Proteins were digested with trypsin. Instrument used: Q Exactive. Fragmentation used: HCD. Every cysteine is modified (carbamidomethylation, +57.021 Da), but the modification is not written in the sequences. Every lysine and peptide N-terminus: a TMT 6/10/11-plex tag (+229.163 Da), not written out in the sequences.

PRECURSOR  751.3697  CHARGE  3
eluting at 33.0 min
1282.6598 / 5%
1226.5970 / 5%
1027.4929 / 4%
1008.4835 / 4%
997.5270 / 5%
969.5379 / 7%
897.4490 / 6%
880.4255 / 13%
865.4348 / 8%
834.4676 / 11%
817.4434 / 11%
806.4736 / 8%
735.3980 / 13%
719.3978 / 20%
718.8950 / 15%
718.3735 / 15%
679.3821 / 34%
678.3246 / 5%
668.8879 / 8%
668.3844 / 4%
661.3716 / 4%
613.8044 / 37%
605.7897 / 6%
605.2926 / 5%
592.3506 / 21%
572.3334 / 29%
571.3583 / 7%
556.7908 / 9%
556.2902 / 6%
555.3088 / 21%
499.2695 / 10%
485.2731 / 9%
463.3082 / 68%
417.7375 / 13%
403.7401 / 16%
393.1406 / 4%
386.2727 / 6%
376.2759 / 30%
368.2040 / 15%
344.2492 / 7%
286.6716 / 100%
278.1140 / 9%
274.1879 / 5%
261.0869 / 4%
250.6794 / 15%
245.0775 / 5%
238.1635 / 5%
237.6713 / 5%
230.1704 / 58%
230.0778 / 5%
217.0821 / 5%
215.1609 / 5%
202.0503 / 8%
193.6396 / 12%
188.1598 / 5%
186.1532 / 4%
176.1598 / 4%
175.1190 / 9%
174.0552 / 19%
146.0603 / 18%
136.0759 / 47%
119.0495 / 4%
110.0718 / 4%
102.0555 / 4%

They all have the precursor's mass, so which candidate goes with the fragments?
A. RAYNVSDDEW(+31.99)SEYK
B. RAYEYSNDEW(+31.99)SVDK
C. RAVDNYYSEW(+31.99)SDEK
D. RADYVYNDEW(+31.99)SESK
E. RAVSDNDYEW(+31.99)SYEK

The answer is D, RADYVYNDEW(+31.99)SESK. b and y ions matched in the spectrum: 4 for A, 3 for B, 4 for C, 19 for D and 4 for E.

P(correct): 0.90
Peaks accounted for: 286.6716 (b3²⁺) | 463.3082 (y2) | 230.1704 (tag ion) | 136.0759 (immonium Y) | 613.8044 (b8²⁺) | 679.3821 (y4) | 376.2759 (y1) | 572.3334 (b3) | 592.3506 (y3) | 555.3088 (b3-NH3) | 368.2040 (b4²⁺) | 718.3735 (b4-NH3) | 417.7375 (b5²⁺) | 880.4255 (y5-NH3) | 735.3980 (b4) | 193.6396 (b1²⁺) | 817.4434 (b5-NH3) | 834.4676 (b5) | 499.2695 (b6²⁺) | 278.1140 (int YN) | 806.4736 (a5) | 969.5379 (a6) | 897.4490 (y5) | 386.2727 (b1) | 605.7897 (b8-NH3²⁺ M+1) | 556.2902 (b7²⁺) | 605.2926 (b8-NH3²⁺) | 997.5270 (b6) | 1226.5970 (b8) | 678.3246 (b9²⁺) | 217.0821 (int SE) | 230.0778 (int ND) | 245.0775 (int DE) | 102.0555 (immonium E) | 661.3716 (y4-H2O) | 1008.4835 (y6-H2O) | 393.1406 (int YND)